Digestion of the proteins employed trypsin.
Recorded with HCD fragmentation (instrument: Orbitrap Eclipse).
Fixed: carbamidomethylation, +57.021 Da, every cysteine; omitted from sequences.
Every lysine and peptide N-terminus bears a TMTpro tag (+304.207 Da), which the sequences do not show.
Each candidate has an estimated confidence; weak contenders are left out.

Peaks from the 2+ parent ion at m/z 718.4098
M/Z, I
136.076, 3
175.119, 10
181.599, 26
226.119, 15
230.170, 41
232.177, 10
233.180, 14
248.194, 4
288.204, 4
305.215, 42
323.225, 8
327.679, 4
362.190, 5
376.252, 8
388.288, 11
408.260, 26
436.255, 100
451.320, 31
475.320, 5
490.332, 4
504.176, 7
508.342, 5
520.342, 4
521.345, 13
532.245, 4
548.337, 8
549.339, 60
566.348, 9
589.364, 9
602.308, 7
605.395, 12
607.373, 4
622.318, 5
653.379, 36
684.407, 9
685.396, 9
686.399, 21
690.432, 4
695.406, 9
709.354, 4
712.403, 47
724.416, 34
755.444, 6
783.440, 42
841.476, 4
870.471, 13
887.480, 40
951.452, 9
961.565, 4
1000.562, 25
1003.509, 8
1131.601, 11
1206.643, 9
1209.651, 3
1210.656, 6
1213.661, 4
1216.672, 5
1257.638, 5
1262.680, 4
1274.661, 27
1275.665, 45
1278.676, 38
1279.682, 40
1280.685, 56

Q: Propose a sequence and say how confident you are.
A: MIYASS(+27.99)K (0.90)

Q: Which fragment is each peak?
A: imm(Y) 136.076, tag ion 305.215, a1 408.260, b1 436.255, y1 451.320, a2 521.345, y2-H2O 548.337, b2 549.339, y2 566.348, y3 653.379, a3 684.407, b3 712.403, y4 724.416, a4 755.444, b4 783.440, b5 870.471, y5 887.480, y6 1000.562

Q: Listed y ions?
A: y1, y2, y3, y4, y5 and y6.